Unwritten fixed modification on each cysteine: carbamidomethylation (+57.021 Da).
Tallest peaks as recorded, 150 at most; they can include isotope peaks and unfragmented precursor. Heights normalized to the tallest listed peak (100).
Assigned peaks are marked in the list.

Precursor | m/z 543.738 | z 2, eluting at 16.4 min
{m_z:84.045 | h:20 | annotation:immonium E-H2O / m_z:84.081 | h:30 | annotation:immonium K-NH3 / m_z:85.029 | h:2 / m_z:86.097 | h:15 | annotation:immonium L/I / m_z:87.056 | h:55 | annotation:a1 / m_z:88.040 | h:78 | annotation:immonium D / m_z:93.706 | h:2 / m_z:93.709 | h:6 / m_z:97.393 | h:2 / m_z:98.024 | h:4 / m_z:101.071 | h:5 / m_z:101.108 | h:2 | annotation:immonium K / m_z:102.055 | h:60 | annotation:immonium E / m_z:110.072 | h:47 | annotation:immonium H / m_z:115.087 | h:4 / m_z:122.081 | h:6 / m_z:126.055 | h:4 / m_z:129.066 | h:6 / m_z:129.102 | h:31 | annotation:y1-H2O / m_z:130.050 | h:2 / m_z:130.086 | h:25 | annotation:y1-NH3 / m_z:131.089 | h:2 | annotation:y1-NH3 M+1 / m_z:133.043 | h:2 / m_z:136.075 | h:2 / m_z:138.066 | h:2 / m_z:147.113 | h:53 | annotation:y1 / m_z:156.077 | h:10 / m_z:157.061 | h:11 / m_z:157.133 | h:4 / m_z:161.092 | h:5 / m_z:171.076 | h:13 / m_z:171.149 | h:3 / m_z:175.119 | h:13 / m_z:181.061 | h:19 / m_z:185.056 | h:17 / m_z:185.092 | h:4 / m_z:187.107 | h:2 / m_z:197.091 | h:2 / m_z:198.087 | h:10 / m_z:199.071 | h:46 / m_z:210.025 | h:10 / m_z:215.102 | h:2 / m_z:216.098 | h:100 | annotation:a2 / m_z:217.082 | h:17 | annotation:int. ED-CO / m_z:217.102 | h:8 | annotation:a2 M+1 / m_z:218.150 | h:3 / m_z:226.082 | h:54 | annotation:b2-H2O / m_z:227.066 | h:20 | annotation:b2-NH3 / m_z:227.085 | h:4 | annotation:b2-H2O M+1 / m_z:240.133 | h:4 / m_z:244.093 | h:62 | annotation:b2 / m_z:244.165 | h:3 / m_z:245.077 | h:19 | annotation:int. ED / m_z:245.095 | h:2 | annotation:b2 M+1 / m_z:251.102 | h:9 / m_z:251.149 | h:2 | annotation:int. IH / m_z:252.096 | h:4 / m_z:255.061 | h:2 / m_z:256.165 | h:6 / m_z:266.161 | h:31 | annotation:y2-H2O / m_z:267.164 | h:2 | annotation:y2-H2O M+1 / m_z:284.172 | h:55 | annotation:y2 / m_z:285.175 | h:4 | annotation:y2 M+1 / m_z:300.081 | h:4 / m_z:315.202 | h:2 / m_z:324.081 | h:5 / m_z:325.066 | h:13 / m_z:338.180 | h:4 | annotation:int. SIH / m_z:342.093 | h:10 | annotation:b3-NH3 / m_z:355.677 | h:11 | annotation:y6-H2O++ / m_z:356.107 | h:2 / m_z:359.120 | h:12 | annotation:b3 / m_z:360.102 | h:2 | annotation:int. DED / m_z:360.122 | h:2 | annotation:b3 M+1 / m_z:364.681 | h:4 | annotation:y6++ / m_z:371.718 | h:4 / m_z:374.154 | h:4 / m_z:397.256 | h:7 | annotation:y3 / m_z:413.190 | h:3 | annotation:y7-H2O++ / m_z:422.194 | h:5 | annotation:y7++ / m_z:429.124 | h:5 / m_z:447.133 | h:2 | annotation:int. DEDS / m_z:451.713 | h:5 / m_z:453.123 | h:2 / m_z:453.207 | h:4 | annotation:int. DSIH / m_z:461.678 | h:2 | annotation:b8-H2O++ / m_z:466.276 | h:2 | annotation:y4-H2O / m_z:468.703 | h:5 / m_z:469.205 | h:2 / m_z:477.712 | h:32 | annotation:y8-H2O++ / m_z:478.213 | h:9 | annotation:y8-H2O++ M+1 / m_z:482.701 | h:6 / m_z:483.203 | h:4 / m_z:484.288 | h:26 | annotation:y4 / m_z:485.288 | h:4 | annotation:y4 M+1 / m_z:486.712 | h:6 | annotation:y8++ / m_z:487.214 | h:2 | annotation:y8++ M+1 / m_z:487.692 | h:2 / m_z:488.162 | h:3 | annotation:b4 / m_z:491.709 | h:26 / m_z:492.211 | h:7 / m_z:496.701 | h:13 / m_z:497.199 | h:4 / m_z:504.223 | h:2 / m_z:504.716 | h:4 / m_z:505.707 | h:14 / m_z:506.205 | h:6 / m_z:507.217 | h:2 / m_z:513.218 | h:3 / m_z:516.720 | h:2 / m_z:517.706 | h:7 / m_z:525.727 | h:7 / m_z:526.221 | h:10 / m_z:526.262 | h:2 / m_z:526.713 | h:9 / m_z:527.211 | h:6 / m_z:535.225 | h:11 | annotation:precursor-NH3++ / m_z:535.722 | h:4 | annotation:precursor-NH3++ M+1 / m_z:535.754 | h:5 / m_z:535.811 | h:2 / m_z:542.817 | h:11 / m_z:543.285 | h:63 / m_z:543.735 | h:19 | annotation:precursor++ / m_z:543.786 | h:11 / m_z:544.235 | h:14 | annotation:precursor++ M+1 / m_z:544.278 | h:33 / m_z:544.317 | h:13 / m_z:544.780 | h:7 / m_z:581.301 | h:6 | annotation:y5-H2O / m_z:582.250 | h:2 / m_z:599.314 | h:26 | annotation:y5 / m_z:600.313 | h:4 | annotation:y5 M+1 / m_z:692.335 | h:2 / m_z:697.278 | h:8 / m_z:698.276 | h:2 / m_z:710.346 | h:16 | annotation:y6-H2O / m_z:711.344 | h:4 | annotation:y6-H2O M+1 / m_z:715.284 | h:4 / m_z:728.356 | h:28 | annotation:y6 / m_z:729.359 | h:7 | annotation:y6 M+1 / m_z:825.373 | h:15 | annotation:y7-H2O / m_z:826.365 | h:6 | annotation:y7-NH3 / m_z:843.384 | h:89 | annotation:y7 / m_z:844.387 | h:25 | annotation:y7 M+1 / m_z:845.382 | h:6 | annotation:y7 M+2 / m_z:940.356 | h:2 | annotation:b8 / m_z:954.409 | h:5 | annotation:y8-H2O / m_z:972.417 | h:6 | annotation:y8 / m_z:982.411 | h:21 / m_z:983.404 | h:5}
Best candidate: NEDEDSIHK
Probability correct: 99%
Could also be: -
Mods: none
Molecular formula: C43H67N13O20
Intensity explained: 66%
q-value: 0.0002
Taxon: Porites lobata
Neutral mass: 1085.461 Da

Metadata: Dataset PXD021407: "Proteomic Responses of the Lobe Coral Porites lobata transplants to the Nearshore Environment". This sample is of Porites lobata origin. Recorded for this sample: material: coral fragment; extract: host S9 post-mitochondrial protein fraction, tryptic digest. The protein sample was treated with trypsin for digestion. Which instrument and fragmentation? Q Exactive and HCD.